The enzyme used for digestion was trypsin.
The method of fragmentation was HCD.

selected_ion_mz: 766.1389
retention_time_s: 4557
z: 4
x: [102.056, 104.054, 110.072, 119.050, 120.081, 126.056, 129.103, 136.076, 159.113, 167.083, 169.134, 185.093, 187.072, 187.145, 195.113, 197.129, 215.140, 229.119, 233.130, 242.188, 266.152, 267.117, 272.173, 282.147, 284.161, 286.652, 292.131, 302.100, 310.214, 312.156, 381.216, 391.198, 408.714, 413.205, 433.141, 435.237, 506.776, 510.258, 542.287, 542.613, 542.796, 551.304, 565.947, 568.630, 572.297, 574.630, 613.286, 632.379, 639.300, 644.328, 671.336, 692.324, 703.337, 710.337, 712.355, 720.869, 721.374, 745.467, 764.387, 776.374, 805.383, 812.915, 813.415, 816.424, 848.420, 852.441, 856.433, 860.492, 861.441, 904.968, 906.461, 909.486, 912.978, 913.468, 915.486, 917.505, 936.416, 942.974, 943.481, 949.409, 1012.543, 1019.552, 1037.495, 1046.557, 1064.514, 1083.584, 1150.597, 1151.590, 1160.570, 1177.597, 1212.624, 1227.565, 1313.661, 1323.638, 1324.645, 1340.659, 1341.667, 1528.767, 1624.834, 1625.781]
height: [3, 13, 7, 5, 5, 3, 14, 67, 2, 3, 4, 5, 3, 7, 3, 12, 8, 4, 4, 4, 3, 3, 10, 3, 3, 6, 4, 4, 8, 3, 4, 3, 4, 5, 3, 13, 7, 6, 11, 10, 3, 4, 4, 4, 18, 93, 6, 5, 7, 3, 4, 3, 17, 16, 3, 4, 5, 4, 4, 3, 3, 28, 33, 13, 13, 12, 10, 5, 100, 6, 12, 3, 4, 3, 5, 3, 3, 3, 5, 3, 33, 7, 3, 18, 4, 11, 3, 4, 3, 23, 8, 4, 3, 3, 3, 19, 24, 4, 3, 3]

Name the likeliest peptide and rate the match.
LKYQVLDGEMYPPSVEEAPVLMHYPR
Match confidence: 0.99

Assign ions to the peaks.
y15 2+: 861.441
y15 3+: 574.630
imm Y: 136.076
y8: 1012.543
y14 2+ isotope: 813.415
y14 2+: 812.915
y11: 1341.667
b10: 1177.597
b11: 1340.659
b9: 1046.557
y4: 572.297
y5: 703.337
y3: 435.237
imm M: 104.054
y6: 816.424
y15-H2O 2+: 852.441
internal-PV: 197.129
y9: 1083.584
y2: 272.173
internal-PVL: 310.214
y10: 1212.624
y8 2+: 506.776
imm H: 110.072
internal-PPSVEE: 639.300
y4 2+: 286.652
internal-PSVEEA: 613.286
internal-PPSVE: 510.258
internal-PS: 185.093
b5: 632.379
y12 2+ isotope: 721.374
b7: 860.492
internal-PSVE: 413.205
y7: 915.486
y16 2+ isotope: 943.481
internal-YQ: 292.131
internal-PPSV: 381.216
b6: 745.467
internal-PV-CO: 169.134
y11 2+: 671.336
internal-LD: 229.119
y6 2+: 408.714
y12 2+: 720.869
internal-DGE: 302.100
b2: 242.188
y13 2+: 764.387
internal-GE: 187.072
y14: 1624.834
imm E: 102.056
internal-PSV-H2O: 266.152
b11-NH3: 1323.638
y11-NH3: 1324.645
internal-PS-H2O: 167.083
internal-PPS: 282.147
internal-YQV: 391.198
y16 2+: 942.974
internal-PSV: 284.161
internal-PP: 195.113
internal-DGEM: 433.141
b10-NH3: 1160.570
b8: 917.505
y12-NH3 2+: 712.355

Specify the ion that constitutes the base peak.
m/z 861.441 is identified as y15 2+, representing the last 15 residues (PPSVEEAPVLMHYPR), charge 2+.

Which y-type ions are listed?
y2, y3, y4, y5, y6, y7, y8, y9, y10, y11, y12, y13, y14, y15 and y16.

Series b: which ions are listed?
b2, b5, b6, b7, b8, b9, b10 and b11.

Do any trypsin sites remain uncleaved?
1 left uncut: after K2.